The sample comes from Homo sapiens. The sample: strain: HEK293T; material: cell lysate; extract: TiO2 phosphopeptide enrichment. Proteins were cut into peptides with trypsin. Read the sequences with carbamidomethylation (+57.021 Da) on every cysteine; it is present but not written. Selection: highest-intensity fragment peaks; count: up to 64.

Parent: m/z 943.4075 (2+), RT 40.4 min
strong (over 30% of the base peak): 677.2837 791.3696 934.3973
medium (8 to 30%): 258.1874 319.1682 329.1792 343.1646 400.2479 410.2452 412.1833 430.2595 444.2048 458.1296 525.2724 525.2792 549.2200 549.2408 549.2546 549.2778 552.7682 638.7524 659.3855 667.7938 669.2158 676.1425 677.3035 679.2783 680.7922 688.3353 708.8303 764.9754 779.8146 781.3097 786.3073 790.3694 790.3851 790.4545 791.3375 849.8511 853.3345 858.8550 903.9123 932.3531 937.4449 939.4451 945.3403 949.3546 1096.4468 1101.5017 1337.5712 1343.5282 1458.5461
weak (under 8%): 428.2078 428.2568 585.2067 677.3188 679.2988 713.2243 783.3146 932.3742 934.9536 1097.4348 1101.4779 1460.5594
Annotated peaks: 319.1682 -> y3 +GSR | 549.2200 -> y5 +DD | 677.2837 -> y6 +Q | 790.3694 -> y7 +I | 937.4449 -> y8 +F | 1343.5282 -> y10 +Y(+79.97)Y | 1458.5461 -> y11 +D | 329.1792 -> b4 | 428.2568 -> b5 +V | 786.3073 -> b7 +DY(+79.97) | 949.3546 -> b8 +Y | 1096.4468 -> b9 +F | 1337.5712 -> b11 +IQ | 849.8511 -> y14-NH3 2+ | 410.2452 -> b5-H2O | 525.2724 -> b6-H2O | 934.3973 -> prec-H2O 2+ | 458.1296 -> int(VDY(+79.97))
Peptide call: LGSAVDY(+79.97)YFIQDDGSR (80%); else LGSAVDYY(+79.97)FIQDDGSR (15%)
Source protein: DNA polymerase epsilon catalytic subunit A (POLE, Q07864)